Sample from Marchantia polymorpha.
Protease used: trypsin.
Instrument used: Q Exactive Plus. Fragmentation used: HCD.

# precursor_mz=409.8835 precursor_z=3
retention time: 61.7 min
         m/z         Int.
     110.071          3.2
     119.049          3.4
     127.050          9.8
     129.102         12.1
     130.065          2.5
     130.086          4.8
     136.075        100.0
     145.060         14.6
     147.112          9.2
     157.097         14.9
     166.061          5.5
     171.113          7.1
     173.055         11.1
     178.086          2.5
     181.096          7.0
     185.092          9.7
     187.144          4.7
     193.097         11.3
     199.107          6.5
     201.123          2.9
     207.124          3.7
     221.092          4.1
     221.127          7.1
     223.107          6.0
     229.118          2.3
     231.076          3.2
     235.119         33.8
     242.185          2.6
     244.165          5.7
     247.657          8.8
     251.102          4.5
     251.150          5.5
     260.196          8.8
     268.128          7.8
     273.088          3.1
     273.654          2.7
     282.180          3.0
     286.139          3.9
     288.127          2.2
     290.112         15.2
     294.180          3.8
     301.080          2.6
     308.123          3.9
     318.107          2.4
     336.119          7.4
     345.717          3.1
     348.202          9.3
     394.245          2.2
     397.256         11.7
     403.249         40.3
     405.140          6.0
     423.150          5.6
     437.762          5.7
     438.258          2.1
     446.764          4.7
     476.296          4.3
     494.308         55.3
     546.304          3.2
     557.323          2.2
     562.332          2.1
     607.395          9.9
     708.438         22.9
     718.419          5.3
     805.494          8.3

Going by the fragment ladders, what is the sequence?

The precursor ion (m/z 409.8835, charge 3+) has a neutral mass of 1226.629 Da.

Beginning at water plus a proton (19.018), read the y ions from the C-terminus:
y1 147.112: +128.094 = K
y2 260.196: +113.084 = L/I
y3 397.256: +137.060 = H
y4 494.308: +97.052 = P
y5 607.395: +113.087 = L/I
y6 708.438: +101.043 = T
y7 805.494: +97.056 = P
Spacing between the final y ion and MH+: 422.14 = a gap that this step does not resolve

b ions in order from the N-terminus, measured from a proton (1.007):
b2 173.055: +172.048 = perhaps D + G (order unknown)
b3 336.119: +163.064 = Y
b4 423.150: +87.031 = S

These singly charged ions give only part of the sequence: [172.048 Da]YSPTLPHLK. Any L could be I.

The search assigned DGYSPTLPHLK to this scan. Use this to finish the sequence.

172.048: DG, 172.048 by calculation
Peptide mass: 1226.630 Da (calculated).

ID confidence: 99%
Assignments: imm. H (110.071), y(1)-H2O (129.102), y(1)-NH3 (130.086), imm. Y (136.075), a(2) (145.060), y(1) (147.112), SP-CO internal (157.097), PT-CO internal (171.113), b(2) (173.055), PT-H2O internal (181.096), SP internal (185.092), GY-CO internal (193.097), PT internal (199.107), PH-CO internal (207.124), GY internal (221.092), YS-CO internal (223.107), PH internal (235.119), y(2)-H2O (242.185), y(4)++ (247.657), YS internal (251.102), HL internal (251.150), y(2) (260.196), SPT-H2O internal (268.128), SPT internal (286.139), a(3) (308.123), b(3)-H2O (318.107), b(3) (336.119), y(6)-H2O++ (345.717), LPH internal (348.202), y(7)-H2O++ (394.245), y(3) (397.256), y(7)++ (403.249), b(4)-H2O (405.140), b(4) (423.150), y(8)-H2O++ (437.762), y(8)++ (446.764), y(4)-H2O (476.296), y(4) (494.308), PTLPH internal (546.304), y(5) (607.395), y(6) (708.438), y(7) (805.494)